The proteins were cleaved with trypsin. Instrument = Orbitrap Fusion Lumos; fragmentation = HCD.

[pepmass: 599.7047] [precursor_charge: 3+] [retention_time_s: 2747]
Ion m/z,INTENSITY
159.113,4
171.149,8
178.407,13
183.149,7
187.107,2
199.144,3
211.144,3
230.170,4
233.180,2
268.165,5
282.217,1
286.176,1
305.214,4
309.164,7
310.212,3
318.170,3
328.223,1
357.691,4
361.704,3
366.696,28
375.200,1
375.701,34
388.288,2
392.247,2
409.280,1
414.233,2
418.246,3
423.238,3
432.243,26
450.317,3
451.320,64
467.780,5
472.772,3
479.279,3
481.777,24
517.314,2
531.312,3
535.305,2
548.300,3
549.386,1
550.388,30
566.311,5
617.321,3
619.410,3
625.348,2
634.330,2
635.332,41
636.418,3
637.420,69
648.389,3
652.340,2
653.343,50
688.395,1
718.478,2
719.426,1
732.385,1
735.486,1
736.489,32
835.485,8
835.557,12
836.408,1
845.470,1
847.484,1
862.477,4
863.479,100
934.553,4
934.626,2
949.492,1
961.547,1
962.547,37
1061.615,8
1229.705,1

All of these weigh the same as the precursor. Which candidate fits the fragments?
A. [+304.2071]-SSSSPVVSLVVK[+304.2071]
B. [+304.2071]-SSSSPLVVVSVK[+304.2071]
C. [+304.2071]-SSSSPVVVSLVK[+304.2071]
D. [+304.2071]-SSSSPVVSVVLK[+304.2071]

Option B. b and y ions matched: 6 for A, 13 for B, 6 for C and 5 for D.

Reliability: 99%
Explained peaks:
863.48 b6
637.42 y3
451.32 y1
653.34 b4
635.33 b4-H2O
962.55 b7
736.49 y4
550.39 y2
835.56 y5
171.15 internal VV-CO
835.49 a6
1061.62 b8
183.15 internal PL-CO
566.31 b3
268.17 internal VVS-H2O
934.55 a7
305.21 intact tag
159.11 internal VS-CO
211.14 internal PL
310.21 y3-H2O²⁺
479.28 b2
548.30 b3-H2O
199.14 internal VV
619.41 y3-H2O
392.25 b1
625.35 a4
187.11 internal VS
718.48 y4-H2O
934.63 y6
286.18 internal VVS
1229.71 b10-H2O
409.28 y5-H2O²⁺
845.47 b6-H2O
732.39 b5-H2O